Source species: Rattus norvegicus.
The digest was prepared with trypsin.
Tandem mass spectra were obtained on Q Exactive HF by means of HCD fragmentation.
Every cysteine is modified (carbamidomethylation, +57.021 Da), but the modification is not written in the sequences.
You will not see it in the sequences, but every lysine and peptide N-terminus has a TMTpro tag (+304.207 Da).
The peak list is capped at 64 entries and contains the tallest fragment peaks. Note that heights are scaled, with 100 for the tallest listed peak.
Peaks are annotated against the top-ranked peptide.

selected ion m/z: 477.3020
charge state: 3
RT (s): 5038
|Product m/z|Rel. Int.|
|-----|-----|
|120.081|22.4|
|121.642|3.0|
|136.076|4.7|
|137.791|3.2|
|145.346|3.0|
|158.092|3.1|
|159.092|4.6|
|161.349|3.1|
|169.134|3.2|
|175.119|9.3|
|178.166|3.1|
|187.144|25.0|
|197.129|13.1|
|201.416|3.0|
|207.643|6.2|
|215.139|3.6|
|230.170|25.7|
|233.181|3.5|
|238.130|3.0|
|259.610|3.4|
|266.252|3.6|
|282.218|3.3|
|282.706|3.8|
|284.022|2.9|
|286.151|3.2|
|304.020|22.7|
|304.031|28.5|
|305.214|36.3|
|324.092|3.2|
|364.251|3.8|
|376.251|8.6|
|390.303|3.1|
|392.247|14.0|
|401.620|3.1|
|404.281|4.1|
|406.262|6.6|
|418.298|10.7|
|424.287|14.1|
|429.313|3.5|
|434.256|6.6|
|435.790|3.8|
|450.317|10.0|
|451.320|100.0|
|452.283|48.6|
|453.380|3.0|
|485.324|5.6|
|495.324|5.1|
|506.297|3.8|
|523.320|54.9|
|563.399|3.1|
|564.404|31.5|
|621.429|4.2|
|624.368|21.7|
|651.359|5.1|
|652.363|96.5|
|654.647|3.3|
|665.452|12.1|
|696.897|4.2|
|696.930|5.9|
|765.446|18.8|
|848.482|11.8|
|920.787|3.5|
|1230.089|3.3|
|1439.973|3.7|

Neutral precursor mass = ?
Using (m/z − 1.00728) × 3, the mass is 1428.884 Da.

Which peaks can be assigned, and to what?
m/z 120.081: imm F
m/z 187.144: LT-CO internal
m/z 197.129: LT-H2O internal
m/z 215.139: LT internal
m/z 282.706: y2++
m/z 305.214: intact tag
m/z 424.287: a1
m/z 451.320: y1
m/z 452.283: b1
m/z 495.324: a2
m/z 523.320: b2
m/z 564.404: y2
m/z 624.368: a3
m/z 652.363: b3
m/z 665.452: y3
m/z 765.446: b4
m/z 848.482: b5-H2O

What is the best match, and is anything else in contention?
1. FAELTLK: 0.95

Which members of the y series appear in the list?
y1, y2 and y3.

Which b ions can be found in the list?
b1, b2, b3 and b4.

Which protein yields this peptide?
Cytosolic 10-formyltetrahydrofolate dehydrogenase (Aldh1l1, P28037), residues 609 to 615; number of other genes with the same peptide: 1.